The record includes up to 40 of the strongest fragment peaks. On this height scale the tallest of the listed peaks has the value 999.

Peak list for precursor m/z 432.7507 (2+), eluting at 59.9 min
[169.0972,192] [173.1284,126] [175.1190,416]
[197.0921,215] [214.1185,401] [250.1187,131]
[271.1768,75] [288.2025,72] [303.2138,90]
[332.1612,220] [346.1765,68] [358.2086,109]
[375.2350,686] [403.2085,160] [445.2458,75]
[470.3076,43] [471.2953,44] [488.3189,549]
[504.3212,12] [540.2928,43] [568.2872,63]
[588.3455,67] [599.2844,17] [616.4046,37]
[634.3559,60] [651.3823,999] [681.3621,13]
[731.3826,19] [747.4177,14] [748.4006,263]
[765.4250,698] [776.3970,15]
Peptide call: VNYLSLR (confidence 99%)
Calculated monoisotopic mass: 863.4865 Da; Mass error: +0.4 ppm; Share of listed intensity explained: 78%; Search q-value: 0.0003; Observed mass: 863.487 Da; Order not shown by the fragments: none
Annotation:
  651.3823 y5
  765.4250 y6
  375.2350 y3
  488.3189 y4
  175.1190 y1
  214.1185 b2
  748.4006 y6-17
  197.0921 b2-17
  358.2086 y3-17
  271.1768 y2-17
  288.2025 y2
  634.3559 y5-17
  471.2953 y4-17
  470.3076 y4-18
  747.4177 y6-18

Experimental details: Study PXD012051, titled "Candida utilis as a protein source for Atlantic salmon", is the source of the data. Source species: Salmo salar. The protease here was trypsin. Spectra were acquired on Q Exactive.